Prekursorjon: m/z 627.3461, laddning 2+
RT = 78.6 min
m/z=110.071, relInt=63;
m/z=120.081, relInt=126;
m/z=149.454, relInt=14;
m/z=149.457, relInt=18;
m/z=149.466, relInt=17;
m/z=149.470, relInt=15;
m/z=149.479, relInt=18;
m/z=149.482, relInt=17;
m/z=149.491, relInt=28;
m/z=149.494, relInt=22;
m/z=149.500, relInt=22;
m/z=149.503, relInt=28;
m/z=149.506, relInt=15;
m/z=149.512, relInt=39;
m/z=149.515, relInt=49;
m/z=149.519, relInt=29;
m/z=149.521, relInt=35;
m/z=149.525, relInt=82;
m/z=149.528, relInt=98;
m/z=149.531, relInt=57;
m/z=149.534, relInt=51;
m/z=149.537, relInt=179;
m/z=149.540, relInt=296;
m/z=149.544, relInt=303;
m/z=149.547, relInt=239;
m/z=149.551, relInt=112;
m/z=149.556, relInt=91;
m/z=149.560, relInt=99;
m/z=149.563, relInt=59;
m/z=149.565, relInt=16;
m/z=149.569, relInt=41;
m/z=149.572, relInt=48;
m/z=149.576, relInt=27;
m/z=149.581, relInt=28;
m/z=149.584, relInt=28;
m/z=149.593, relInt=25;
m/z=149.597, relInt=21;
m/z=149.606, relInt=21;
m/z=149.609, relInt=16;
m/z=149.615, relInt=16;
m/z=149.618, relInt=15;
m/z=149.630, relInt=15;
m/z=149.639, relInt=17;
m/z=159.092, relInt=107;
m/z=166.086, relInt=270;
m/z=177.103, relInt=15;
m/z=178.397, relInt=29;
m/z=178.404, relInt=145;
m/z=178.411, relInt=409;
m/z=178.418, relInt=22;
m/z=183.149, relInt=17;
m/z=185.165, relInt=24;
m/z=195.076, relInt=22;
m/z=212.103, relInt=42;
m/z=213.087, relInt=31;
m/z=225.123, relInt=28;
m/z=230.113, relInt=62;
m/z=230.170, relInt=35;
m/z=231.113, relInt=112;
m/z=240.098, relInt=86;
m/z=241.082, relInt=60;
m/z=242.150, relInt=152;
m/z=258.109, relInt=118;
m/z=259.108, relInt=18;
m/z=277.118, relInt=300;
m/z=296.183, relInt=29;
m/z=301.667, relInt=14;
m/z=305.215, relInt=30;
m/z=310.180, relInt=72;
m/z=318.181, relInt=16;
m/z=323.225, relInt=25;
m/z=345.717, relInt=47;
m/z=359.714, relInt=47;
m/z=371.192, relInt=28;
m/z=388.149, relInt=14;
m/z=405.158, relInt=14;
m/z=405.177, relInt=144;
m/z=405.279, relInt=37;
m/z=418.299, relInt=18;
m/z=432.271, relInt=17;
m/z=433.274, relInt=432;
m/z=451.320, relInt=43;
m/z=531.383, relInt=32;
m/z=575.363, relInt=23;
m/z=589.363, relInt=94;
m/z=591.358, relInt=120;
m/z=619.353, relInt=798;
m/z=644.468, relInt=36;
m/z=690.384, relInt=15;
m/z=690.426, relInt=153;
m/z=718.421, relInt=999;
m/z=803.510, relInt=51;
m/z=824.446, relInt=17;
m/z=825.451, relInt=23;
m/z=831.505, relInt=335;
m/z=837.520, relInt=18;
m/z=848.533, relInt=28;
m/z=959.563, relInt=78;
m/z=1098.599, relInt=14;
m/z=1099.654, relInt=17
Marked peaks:
y1 +F	166.086
b1 +(tmtpro)-Q	433.274
b2 +W	619.353
b3 +V	718.421
b4 +I	831.505
b5 +Q	959.563
y2-H2O	277.118
y3-H2O	405.177
a1	405.279
a2	591.358
a3	690.426
a4	803.510
QE-CO internal	230.113
QE-H2O internal	240.098
IQ internal	242.150
QE internal	258.109
IQE internal	371.192
imm F	120.081
imm W	159.092
intact tag	305.215
Peptide call: (tmtpro)-QWVIQEF
Certainty: probable
Modified residues: a TMTpro tag on the N-terminus
Chemical formula: C54[13C]7H89N11[15N]2O15
Calculated mass: 1252.6777 Da
Mass error: -0.0 ppm
Cleavages seen: 6 of 6
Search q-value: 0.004
From protein: Protein farnesyltransferase/geranylgeranyltransferase type-1 subunit alpha (FNTA, P49354)
Species: Homo sapiens
Observed mass: 1252.678 Da
Peptide ends: one end was not made by the enzyme
Residues whose order the peaks leave open: none

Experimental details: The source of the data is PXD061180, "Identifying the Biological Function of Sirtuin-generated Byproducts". Organism: Homo sapiens. Recorded for this sample: strain: HCT116; material: cell lysate; extract: soluble fraction after 48-58 °C heat gradient; multiplexed treatments: water control, O-acetyl-ADP-ribose, ADP-ribose, nicotinamide, NAD, AMP (1 mM each). The protease here was trypsin. Fragmentation was carried out by HCD, with Orbitrap Fusion Lumos as the instrument.